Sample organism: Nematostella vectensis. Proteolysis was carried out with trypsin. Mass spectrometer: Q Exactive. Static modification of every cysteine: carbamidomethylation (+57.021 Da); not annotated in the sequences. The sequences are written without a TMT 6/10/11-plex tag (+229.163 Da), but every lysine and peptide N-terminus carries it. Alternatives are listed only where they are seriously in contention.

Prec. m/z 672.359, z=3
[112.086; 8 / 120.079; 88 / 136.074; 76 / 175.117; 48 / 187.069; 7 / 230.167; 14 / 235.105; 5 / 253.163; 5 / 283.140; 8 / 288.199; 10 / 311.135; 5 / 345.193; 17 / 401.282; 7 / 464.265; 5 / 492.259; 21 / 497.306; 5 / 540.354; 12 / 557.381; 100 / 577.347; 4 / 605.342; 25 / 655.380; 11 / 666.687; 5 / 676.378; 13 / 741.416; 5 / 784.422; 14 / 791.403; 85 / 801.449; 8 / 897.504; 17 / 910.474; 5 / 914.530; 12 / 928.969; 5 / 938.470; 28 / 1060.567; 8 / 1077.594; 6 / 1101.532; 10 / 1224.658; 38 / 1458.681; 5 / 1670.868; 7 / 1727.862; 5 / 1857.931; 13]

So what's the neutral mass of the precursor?
That works out to 2014.055 Da: (m/z − 1.00728) × 3.

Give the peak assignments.
y1 175.117 | y2 288.199 | y4 557.381 | y6 801.449 | y7 914.530 | y8 1077.594 | y9 1224.658 | y13 1670.868 | b1 345.193 | b2 492.259 | b3 605.342 | b4 676.378 | b5 791.403 | b6 938.470 | b7 1101.532 | b10 1458.681 | b12 1727.862 | y4-17 540.354 | y5-17 655.380 | y6-17 784.422 | y7-17 897.504 | y8-17 1060.567 | a2 464.265 | a3 577.347 | a6 910.474 | parent-17^3 666.687 | int. AD 187.069 | int. FY-28 283.140 | int. FY 311.135 | imm. R-17 112.086 | imm. F 120.079 | imm. Y 136.074 | tag ion 230.167

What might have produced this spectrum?
  DFLADFYLEDLRLR | confident, 99%

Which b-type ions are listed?
b1, b2, b3, b4, b5, b6, b7, b10 and b12.